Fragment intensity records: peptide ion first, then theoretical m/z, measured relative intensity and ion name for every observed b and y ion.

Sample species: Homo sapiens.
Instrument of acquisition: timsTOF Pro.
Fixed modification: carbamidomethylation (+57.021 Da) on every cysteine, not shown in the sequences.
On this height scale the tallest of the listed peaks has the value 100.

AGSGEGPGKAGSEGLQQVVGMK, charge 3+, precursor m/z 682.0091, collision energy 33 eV
278.153 58 y2
331.189 100 y6++
335.175 35 y3
402.162 42 b5
434.243 43 y4
451.760 78 y8++
533.312 47 y5
628.299 58 b15++
661.370 33 y6
741.353 31 b9
756.358 37 b17++
789.429 29 y7
805.892 69 b18++
821.933 62 y17++
869.411 34 b11
886.454 44 y18++
902.513 37 y8
914.965 61 y19++
958.481 68 y20++
959.534 30 y9
986.991 49 y21++
1142.507 53 b14
1232.630 14 y12

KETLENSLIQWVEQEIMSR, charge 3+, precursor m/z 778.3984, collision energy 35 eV
262.151 36 y2
382.192 49 y6++
393.191 48 y3
472.277 25 b4
496.247 31 y8++
506.276 33 y4
514.785 99 b9++
578.814 66 b10++
601.319 45 b5
635.318 51 y5
671.854 56 b11++
715.362 63 b6
721.388 36 b12++
763.377 100 y6
766.401 15 y12++
785.909 39 b13++
802.394 39 b7
849.938 64 b14++
892.419 69 y7
914.460 43 b15++
915.478 60 b8
991.488 57 y8
1028.562 40 b9
1156.621 28 b10
1177.567 37 y9
1305.626 36 y10
1342.700 14 b11

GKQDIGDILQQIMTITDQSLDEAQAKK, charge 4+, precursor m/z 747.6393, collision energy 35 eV
414.217 52 b8++
474.303 41 y4
534.788 72 b10++
542.293 30 b5
598.817 43 b11++
599.315 31 b6
667.333 36 y12++
674.383 29 y6
714.342 29 b7
723.875 24 y13++
774.399 100 y14++
789.410 36 y7
827.426 23 b8
839.919 52 y15++
896.461 67 y16++
902.494 38 y8
940.510 23 b9
960.491 58 y17++
989.526 29 y9
1024.520 49 y18++
1043.528 25 b19++
1068.568 10 b10
1117.585 19 y10
1196.627 32 b11
1232.612 41 y11
1333.659 28 y12
1446.743 20 y13

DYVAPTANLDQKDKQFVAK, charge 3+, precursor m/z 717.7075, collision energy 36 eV
279.098 74 b2
378.166 100 b3
449.203 66 b4
717.391 61 y12++
718.341 69 b7
720.440 31 y6
803.433 95 y14++
851.960 63 y15++
887.478 67 y16++
937.013 60 y17++
963.562 58 y8
1319.732 89 y11

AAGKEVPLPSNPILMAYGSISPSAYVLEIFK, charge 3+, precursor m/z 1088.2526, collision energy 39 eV
294.181 98 y2
407.265 27 y3
556.309 77 b6
627.342 53 y11++
649.392 47 y5
694.401 96 b14++
748.460 43 y6
759.921 63 b15++
837.443 39 y15++
876.971 64 b17++
905.482 69 b18++
911.524 53 y7
948.998 57 b19++
950.531 58 b10
982.561 42 y8
995.024 65 y18++
1005.540 43 b20++
1049.056 50 b21++
1069.593 26 y9
1097.583 50 b22++
1141.099 82 b23++
1166.646 44 y10
1249.156 100 y23++
1253.678 34 y11
1354.224 16 y25++
1510.815 21 y14

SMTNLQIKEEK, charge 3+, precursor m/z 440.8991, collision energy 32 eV
276.155 100 y2
405.198 25 y3
533.293 69 y4
646.377 48 y5
774.436 66 y6
887.520 23 y7

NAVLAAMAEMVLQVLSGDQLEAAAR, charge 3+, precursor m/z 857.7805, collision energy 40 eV
285.156 100 b3
317.193 86 y3
388.230 38 y4
398.240 21 b4
469.277 26 b5
517.273 30 y5
540.314 50 b6
630.357 32 y6
671.354 21 b7
742.392 36 b8
758.416 17 y7
871.434 61 b9
873.442 30 y8
930.464 65 y9
1002.475 34 b10
1016.514 34 y19++
1017.496 70 y10
1087.551 5 y21++
1101.543 9 b11
1130.580 40 y11
1214.627 12 b12
1229.648 23 y12
1357.707 26 y13

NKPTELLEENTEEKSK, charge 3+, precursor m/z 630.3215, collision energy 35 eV
361.190 53 y6++
441.246 49 b4
491.282 41 y4
570.288 65 b5
620.325 35 y5
683.372 100 b6
721.373 65 y6
823.910 57 y14++
835.416 42 y7
925.499 33 b8
964.458 64 y8
1093.501 36 y9

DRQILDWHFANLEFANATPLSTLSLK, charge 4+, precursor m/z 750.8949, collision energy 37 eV
371.198 35 b6++
429.768 62 y8++
480.292 4 y9++
532.767 46 b8++
561.361 15 y5
606.301 52 b9++
626.362 32 b5
641.820 11 b10++
648.393 74 y6
698.841 35 b11++
741.389 41 b6
755.383 37 b12++
761.477 47 y7
802.948 45 y15++
819.905 100 b13++
858.529 100 y8
893.439 40 b14++
927.468 29 b7
928.958 49 b15++
959.577 23 y9
985.979 25 b16++
1030.614 12 y10
1064.527 15 b8
1144.657 31 y11
1211.596 23 b9
1282.633 39 b10

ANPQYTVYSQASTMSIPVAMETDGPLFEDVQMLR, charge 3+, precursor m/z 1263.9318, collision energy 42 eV
547.302 49 y4
574.262 63 b5
624.326 99 y10++
675.310 65 b6
760.874 73 y13++
774.378 75 b7
890.440 73 y7
926.434 75 y16++
937.441 55 b8
1024.473 85 b9
1024.495 100 y18++
1124.553 49 y20++
1304.667 48 y11

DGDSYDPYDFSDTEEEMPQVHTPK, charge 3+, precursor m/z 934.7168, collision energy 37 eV
288.083 80 b3
345.213 58 y3
375.115 62 b4
653.205 43 b6
750.258 58 b7
806.452 98 y7
945.415 77 y16++
1026.946 60 y17++
1028.348 50 b9
1066.535 67 y9
1075.473 74 y18++
1132.986 84 y19++
1214.518 100 y20++
1315.547 7 y22++